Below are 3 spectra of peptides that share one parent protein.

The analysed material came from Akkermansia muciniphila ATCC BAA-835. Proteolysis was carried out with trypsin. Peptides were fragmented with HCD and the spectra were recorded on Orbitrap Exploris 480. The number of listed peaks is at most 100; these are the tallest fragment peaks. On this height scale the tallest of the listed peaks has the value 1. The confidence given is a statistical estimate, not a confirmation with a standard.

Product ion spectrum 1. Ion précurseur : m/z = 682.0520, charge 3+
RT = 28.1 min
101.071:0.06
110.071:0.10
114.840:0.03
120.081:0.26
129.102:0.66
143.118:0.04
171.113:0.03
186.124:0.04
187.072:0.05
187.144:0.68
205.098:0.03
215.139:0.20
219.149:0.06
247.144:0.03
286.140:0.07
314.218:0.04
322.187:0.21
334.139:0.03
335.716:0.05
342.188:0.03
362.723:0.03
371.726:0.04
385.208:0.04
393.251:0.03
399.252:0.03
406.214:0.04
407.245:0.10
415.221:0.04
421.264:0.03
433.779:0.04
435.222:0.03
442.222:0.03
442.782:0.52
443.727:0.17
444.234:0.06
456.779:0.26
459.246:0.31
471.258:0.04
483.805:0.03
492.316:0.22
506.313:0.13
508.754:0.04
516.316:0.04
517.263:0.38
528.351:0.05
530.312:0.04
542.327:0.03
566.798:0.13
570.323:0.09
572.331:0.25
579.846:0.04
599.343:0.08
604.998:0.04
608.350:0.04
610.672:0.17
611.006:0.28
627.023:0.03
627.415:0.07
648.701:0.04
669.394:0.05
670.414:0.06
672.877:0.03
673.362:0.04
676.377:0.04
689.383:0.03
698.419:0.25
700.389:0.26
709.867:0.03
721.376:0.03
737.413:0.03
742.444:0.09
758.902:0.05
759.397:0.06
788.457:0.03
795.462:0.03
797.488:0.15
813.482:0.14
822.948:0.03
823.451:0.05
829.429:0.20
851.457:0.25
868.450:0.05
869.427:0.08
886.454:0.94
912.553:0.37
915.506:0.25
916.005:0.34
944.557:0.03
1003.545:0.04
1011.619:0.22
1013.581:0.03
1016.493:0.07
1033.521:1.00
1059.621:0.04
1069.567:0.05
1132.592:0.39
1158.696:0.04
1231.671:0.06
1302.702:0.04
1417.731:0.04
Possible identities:
- TLKGKVDAVVFGEQLHRF: 99%
Peak labels: 101.07 (imm Q) | 110.07 (imm H) | 120.08 (imm F) | 143.12 (AV-CO internal) | 171.11 (AV internal) | 186.12 (KG internal) | 187.07 (DA internal) | 187.14 (a2) | 205.10 (FG internal) | 215.14 (b2) | 219.15 (VF-CO internal) | 247.14 (VF internal) | 286.14 (VDA internal) | 314.22 (KGK internal) | 322.19 (y2) | 334.14 (FGE internal) | 342.19 (y5-NH3^2) | 362.72 (b7-H2O^2) | 371.73 (b7^2) | 385.21 (VDAV internal) | 406.21 (y6-H2O^2) | 407.25 (b8^2) | 415.22 (y6^2) | 435.22 (y7-NH3^2) | 442.22 (y3-NH3) | 443.73 (y7^2) | 456.78 (b9^2) | 459.25 (y3) | 506.31 (b10^2) | 508.75 (y8-NH3^2) | 517.26 (y8^2) | 528.35 (b5) | 566.80 (y9^2) | 572.33 (y4) | 579.85 (b11^2) | 610.67 (y16^3) | 611.01 (y16^3 isotope) | 627.42 (b6) | 672.88 (b13^2) | 676.38 (parent-NH3^3) | 700.39 (y5) | 742.44 (b7) | 758.90 (y13^2) | 759.40 (y13^2 isotope) | 813.48 (b8) | 822.95 (y14^2) | 823.45 (y14^2 isotope) | 829.43 (y6) | 851.46 (y15^2) | 868.45 (y7-H2O) | 869.43 (y7-NH3) | 886.45 (y7) | 912.55 (b9) | 915.51 (y16^2) | 916.01 (y16^2 isotope) | 1011.62 (b10) | 1016.49 (y8-NH3) | 1033.52 (y8) | 1132.59 (y9) | 1158.70 (b11) | 1231.67 (y10) | 1302.70 (y11) | 1417.73 (y12)

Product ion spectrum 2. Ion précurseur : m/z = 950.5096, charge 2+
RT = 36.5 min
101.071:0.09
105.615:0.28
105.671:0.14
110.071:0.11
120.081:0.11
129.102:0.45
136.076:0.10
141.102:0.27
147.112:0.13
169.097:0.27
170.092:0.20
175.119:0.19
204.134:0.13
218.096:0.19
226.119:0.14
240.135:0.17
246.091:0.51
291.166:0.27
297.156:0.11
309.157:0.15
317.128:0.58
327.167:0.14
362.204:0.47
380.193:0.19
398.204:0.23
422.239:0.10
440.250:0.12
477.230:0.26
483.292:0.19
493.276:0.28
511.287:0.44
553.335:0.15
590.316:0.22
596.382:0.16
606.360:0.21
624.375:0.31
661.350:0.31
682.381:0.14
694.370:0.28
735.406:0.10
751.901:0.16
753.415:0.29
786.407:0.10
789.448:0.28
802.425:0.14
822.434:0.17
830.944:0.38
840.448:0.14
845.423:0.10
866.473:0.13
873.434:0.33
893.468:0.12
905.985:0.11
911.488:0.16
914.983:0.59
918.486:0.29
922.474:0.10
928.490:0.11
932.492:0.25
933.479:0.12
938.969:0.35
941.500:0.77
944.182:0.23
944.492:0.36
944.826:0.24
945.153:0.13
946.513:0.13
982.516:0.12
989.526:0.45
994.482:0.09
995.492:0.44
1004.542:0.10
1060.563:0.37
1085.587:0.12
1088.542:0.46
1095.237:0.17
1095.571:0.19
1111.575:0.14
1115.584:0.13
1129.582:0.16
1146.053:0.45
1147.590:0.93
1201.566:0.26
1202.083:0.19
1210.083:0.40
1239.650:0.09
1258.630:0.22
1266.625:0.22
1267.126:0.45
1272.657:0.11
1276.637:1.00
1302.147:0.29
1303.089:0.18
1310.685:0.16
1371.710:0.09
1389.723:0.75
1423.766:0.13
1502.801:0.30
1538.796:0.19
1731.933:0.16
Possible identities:
- APAGTLLESAAEKALDASGK: 99%
Peak labels: 129.10 (y1-H2O) | 141.10 (a2) | 147.11 (y1) | 169.10 (b2) | 204.13 (y2) | 226.12 (PAG internal) | 240.14 (b3) | 291.17 (y3) | 297.16 (b4) | 327.17 (PAGT internal) | 362.20 (y4) | 380.19 (b5-H2O) | 398.20 (b5) | 440.25 (PAGTL internal) | 477.23 (y5) | 483.29 (a6) | 493.28 (b6-H2O) | 511.29 (b6) | 553.34 (PAGTLL internal) | 590.32 (y6) | 606.36 (b7-H2O) | 624.38 (b7) | 661.35 (y7) | 735.41 (b8-H2O) | 751.90 (y15^2) | 753.42 (b8) | 789.45 (y8) | 802.43 (y16^2) | 822.43 (b9-H2O) | 830.94 (y17^2) | 840.45 (b9) | 866.47 (y18^2) | 893.47 (b10-H2O) | 905.99 (y19-H2O^2) | 911.49 (b10) | 914.98 (y19^2) | 918.49 (y9) | 941.50 (parent-H2O^2) | 982.52 (b11) | 989.53 (y10) | 1060.56 (y11) | 1111.58 (b12) | 1129.58 (y12-H2O) | 1147.59 (y12) | 1239.65 (b13) | 1258.63 (y13-H2O) | 1276.64 (y13) | 1310.69 (b14) | 1371.71 (y14-H2O) | 1389.72 (y14) | 1423.77 (b15) | 1502.80 (y15) | 1538.80 (b16) | 1731.93 (y18)

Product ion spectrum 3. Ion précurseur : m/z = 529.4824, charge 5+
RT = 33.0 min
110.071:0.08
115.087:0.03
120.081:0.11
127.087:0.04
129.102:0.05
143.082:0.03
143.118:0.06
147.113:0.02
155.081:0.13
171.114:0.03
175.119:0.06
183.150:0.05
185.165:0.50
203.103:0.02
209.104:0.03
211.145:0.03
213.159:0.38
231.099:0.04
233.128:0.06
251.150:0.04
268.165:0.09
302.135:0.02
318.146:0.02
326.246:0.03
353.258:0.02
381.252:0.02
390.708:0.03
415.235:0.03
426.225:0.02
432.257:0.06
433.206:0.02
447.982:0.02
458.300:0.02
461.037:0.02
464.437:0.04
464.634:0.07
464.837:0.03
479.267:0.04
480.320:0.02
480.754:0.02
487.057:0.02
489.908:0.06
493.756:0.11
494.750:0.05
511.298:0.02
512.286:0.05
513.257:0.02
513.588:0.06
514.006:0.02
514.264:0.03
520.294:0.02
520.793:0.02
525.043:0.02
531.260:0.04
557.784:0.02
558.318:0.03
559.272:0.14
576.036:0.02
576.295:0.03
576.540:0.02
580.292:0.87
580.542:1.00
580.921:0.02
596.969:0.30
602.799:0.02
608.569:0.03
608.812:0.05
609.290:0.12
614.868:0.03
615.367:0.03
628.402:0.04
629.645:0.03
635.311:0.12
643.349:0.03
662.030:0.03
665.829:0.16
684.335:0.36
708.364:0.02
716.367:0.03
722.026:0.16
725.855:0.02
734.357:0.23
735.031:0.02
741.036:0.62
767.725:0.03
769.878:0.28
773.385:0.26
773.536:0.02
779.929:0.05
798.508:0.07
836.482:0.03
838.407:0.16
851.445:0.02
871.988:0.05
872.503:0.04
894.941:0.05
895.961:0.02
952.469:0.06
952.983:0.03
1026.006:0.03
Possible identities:
- LVLPGLFDIHAHLCQPGREDKER: 85%
- LVLPGLFDLHAHLCQPGREDKER: 10%
Mass alone cannot separate the I and L versions.
Peak labels (best match): 110.07 (imm H) | 120.08 (imm F) | 127.09 (PG-CO internal) | 143.12 (GL-CO internal) | 155.08 (PG internal) | 171.11 (GL internal) | 175.12 (y1) | 183.15 (LP-CO internal) | 185.17 (a2) | 209.10 (HA internal) | 211.15 (LP internal) | 213.16 (b2) | 251.15 (IH internal) | 268.17 (LPG internal) | 326.25 (b3) | 381.25 (LPGL internal) | 415.24 (y3-NH3) | 432.26 (y3) | 433.21 (GLFD internal) | 464.44 (y20^5) | 464.63 (y20^5 isotope) | 464.84 (y20^5 2nd isotope) | 480.32 (b5) | 489.91 (y12^3) | 493.76 (y8^2) | 513.59 (y13^3) | 557.78 (y9^2) | 559.27 (y14^3) | 596.97 (y15^3) | 609.29 (y10^2) | 635.31 (y16^3) | 643.35 (PGLFDI internal) | 665.83 (y11^2) | 684.34 (y17^3) | 722.03 (y18^3) | 725.86 (y12-NH3^2) | 734.36 (y12^2) | 741.04 (y19^3) | 769.88 (y13^2) | 773.39 (y20^3) | 838.41 (y14^2) | 894.94 (y15^2) | 952.47 (y16^2) | 1026.01 (y17^2)

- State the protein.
  Dihydroorotase, multifunctional complex type (Amuc_0111, B2ULR2).

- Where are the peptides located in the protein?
  APAGTLLESAAEKALDASGK (32-51), LVLPGLFDIHAHLCQPGREDKER (52-74), TLKGKVDAVVFGEQLHRF (407-424).

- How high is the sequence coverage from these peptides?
  14% of the sequence (61 out of 424 residues).